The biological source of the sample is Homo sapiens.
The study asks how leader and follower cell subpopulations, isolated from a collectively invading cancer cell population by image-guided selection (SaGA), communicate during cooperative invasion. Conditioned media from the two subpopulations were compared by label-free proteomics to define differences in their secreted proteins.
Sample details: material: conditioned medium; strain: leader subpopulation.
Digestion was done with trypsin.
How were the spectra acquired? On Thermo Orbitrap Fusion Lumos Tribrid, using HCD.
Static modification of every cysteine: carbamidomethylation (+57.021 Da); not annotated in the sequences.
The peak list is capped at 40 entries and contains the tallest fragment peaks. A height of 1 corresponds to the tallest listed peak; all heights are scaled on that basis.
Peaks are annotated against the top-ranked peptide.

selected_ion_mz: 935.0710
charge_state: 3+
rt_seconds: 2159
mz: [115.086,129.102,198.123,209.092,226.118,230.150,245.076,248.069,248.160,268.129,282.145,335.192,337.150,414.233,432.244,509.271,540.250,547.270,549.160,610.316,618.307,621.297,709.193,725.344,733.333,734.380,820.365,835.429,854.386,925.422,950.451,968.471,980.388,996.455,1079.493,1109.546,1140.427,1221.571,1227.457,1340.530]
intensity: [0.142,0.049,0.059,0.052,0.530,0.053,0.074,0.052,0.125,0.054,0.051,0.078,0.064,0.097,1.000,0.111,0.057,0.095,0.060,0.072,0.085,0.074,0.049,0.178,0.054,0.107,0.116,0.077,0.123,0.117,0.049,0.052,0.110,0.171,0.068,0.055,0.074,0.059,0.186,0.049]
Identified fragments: y2 +TK 248.160; y3 +S 335.192; y4 +P 432.244; y5 +D 547.270; y6 +A 618.307; y7 +D 733.333; y8 +S 820.365; y9 +C 980.388; y10 +C 1140.427; y11 +S 1227.457; y12 +L 1340.530; y1-H2O 129.102; y2-H2O 230.150; y4-H2O 414.233; internal PQ-CO 198.123; internal PQ 226.118; internal DE 245.076; internal SC 248.069; internal PPS 282.145; internal PPSGGL 509.271
Suggested sequence: (ac)-AEPQPPSGGLTDEAALSCCSDADPSTK
Chance of being right: 90%
Chemical formula: C113H179N31O48S2
Theoretical neutral mass: 2802.1960 Da
Cleavages seen: 11 of 26
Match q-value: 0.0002
Species: Homo sapiens
Precursor neutral mass: 2802.191 Da